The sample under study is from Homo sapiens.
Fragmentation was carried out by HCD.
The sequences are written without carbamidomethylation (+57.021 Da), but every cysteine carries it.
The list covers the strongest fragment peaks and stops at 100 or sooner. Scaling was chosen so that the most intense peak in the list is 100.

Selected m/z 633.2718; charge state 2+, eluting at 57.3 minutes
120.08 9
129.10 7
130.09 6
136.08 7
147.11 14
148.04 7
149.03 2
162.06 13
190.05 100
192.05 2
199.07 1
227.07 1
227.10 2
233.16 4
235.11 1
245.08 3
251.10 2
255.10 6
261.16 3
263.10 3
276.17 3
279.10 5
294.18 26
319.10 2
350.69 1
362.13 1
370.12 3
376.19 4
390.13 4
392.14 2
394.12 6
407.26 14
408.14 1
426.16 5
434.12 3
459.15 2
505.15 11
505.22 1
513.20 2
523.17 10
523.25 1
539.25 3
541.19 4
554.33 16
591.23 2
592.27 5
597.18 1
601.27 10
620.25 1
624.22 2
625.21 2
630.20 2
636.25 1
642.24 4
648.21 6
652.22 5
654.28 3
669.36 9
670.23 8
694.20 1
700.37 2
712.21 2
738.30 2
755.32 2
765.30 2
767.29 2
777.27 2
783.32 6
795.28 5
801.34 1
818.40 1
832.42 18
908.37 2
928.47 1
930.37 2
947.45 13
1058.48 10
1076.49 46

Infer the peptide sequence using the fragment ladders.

The precursor, m/z 633.2718 with charge state 2+, has neutral mass 1264.529 Da.

The y ladder begins at 19.018 (water plus a proton) and is read from the C-terminus:
y1 147.11: +128.09 = K
y2 294.18: +147.07 = F
y3 407.26: +113.08 = L/I
y4 554.33: +147.07 = F
y5 669.36: +115.03 = D
y6 832.42: +163.06 = Y
y7 947.45: +115.03 = D
y8 1076.49: +129.04 = E
Gap between the last y ion and the whole peptide (MH+): 189.05 = M(+15.99) with the terminal +42.01

The b ions, taken from the N-terminus, build up from a proton (1.007):
b1 190.05: +189.04 = M(+15.99) with the terminal +42.01
b2 319.10: +129.05 = E
b3 434.12: +115.02 = D
b4 597.18: +163.06 = Y
b5 712.21: +115.03 = D

Answer: the peptide is (ac)-M(ox)EDYDFLFK, with calculated mass 1264.532 Da. Caveat: nothing in these steps tells L from I.

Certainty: high, 99%
Fragment assignments: imm F = 120.08, y1-H2O = 129.10, y1-NH3 = 130.09, imm Y = 136.08, y1 = 147.11, a1 = 162.06, b1 = 190.05, int. ED-H2O = 227.07, int. FL-CO = 233.16, int. DF-CO = 235.11, int. ED = 245.08, int. DY-CO = 251.10, b2-CH4SO = 255.10, int. FL = 261.16, int. DF = 263.10, y2-H2O = 276.17, int. DY = 279.10, y2 = 294.18, b2 = 319.10, b3-CH4SO = 370.12, int. DFL = 376.19, int. EDY-H2O = 390.13, int. DYD = 394.12, y3 = 407.26, int. EDY = 408.14, int. YDF = 426.16, b3 = 434.12, int. EDYD = 523.17, int. DFLF = 523.25, int. YDFL = 539.25, int. DYDF = 541.19, y4 = 554.33, b4 = 597.18, p-CH4SO^2+ = 601.27, b5-CH4SO = 648.21, y5 = 669.36, b5-H2O = 694.20, b5 = 712.21, b6-CH4SO = 795.28, y6 = 832.42, b7-CH4SO = 908.37, y7 = 947.45, y8-H2O = 1058.48, y8 = 1076.49